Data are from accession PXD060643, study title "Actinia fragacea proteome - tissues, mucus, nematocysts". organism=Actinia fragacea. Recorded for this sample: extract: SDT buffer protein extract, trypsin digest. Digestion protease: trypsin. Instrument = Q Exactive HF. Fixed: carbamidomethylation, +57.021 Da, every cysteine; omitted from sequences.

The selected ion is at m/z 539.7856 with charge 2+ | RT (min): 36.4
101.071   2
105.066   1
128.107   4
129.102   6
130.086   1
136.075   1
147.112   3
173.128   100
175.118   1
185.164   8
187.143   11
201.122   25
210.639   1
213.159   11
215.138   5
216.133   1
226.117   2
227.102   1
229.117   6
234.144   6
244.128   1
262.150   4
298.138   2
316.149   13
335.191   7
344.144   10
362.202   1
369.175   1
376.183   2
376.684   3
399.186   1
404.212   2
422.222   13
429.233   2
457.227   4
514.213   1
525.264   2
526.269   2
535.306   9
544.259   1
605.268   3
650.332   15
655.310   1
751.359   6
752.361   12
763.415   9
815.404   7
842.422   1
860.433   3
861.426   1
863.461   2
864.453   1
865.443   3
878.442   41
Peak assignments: y1 +K 147.11; y2 +S 234.14; y3 +T 335.19; y4 +S 422.22; y5 +I 535.31; y6 +D 650.33; y7 +I 763.42; y8 +D 878.44; b2 +SI 201.12; b3 +D 316.15; b4 +I 429.23; b5 +D 544.26; y1-H2O 129.10; y1-NH3 130.09; y2-H2O 216.13; y4-H2O 404.21; y8-H2O 860.43; b3-H2O 298.14; a2 173.13; internal-ID 229.12; internal-DID 344.14; internal-IDID 457.23
Rank 1: SIDIDISTSK
Confidence: firm
Modified residues: none | Formula: C45H79N11O19 | Precursor mass error: +1.2 ppm | Bonds covered: 8 of 9 | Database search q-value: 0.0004 | Source protein: Major antigen-like (LOC116302485, A0A6P8ILG1) | Position in protein: 2041-2050 | Observed mass: 1077.557 Da | Cleavage: one end was not made by the enzyme